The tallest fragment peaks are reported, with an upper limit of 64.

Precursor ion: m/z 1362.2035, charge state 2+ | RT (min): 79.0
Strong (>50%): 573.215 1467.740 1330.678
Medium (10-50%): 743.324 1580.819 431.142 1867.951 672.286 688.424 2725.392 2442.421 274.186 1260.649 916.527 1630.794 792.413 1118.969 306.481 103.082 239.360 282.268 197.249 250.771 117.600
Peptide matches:
  DDEAAAVALSSLIHALDDLDMVAIVR (90%)
Modifications: none | Calculated mass: 2722.3847 Da | Mass error: +2.8 ppm | Intensity explained: 57% | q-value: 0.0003 | Source protein: X-ray repair cross-complementing protein 5 (XRCC5, P13010) | Location: 369-394 | Taxon: Homo sapiens | Precursor neutral mass: 2722.392 Da | Order taken from the database: D1-A4, L9-L12, A15-D18, L19-D20, M21-I24, V25-R26
Matched peaks:
m/z 573.215: b6
m/z 1467.740: y13
m/z 1330.678: y12
m/z 743.324: b8
m/z 1580.819: y14
m/z 431.142: b4
m/z 672.286: b7
m/z 688.424: y6
m/z 274.186: y2
m/z 916.527: y8

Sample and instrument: Organism(s): Homo sapiens. Recorded for this sample: run type: fraction series; material: kidney cortex biopsy, pooled; fraction: gel slice 08. Peptides were produced with trypsin as the protease. The spectra were recorded on Q Exactive HF.